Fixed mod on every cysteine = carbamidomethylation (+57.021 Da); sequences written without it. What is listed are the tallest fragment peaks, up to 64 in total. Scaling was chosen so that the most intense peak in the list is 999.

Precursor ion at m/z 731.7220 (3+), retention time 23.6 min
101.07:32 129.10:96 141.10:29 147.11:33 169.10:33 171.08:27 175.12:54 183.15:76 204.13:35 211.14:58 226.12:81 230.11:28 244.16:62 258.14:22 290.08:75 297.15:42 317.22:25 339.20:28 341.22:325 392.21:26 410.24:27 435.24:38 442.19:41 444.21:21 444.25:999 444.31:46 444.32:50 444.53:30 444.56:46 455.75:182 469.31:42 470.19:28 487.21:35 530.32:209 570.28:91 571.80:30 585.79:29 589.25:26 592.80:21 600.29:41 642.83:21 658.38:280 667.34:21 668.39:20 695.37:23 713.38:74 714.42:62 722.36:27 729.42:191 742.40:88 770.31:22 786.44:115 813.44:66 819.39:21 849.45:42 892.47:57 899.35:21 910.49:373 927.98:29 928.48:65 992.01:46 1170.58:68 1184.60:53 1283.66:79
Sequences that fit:
* LPQASPRPYSSVPAGSEKPPK: 0.90
Mods: none | Chemical formula: C98H157N27O30 | Calculated monoisotopic mass: 2192.1590 Da | Mass error: -6.7 ppm | Backbone bonds with an ion: 11 of 20 | Protein match: Kalirin (KALRN, O60229) | Protein's organism: Homo sapiens | Observed mass: 2192.144 Da
Identified fragments:
101.07 32 immonium Q
129.10 96 y1-H2O
141.10 29 ?
147.11 33 y1
169.10 33 ?
171.08 27 ?
175.12 54 ?
183.15 76 a2
204.13 35 ?
211.14 58 b2
226.12 81 int(PAG)
230.11 28 ?
244.16 62 y2
258.14 22 ?
290.08 75 ?
297.15 42 int(PQA)
317.22 25 ?
339.20 28 b3
341.22 325 y3
392.21 26 ?
410.24 27 b4
435.24 38 ?
442.19 41 int(PAGSE)
444.21 21 ?
444.25 999 ?
444.31 46 ?
444.32 50 ?
444.53 30 ?
444.56 46 ?
455.75 182 y9^2+
469.31 42 y4
470.19 28 ?
487.21 35 ?
530.32 209 ?
570.28 91 int(PAGSEK)
571.80 30 ?
585.79 29 ?
589.25 26 ?
592.80 21 b11^2+
600.29 41 ?
642.83 21 ?
658.38 280 ?
667.34 21 ?
668.39 20 ?
695.37 23 ?
713.38 74 ?
714.42 62 ?
722.36 27 ?
729.42 191 ?
742.40 88 y7
770.31 22 ?
786.44 115 ?
813.44 66 y8
819.39 21 ?
849.45 42 ?
892.47 57 y17^2+
899.35 21 ?
910.49 373 y9
927.98 29 y18^2+
928.48 65 ?
992.01 46 y19^2+
1170.58 68 ?
1184.60 53 b11
1283.66 79 b12

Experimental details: The sample originates from Homo sapiens. Sample conditions: clinical group: histologically normal; time: adult; material: platelets; extract: SDS-PAGE gel protein fractionation; method: gel fractionation, LTQ Orbitrap Velos; fraction: 32. Protein cleavage by trypsin. How were the ions fragmented? By HCD.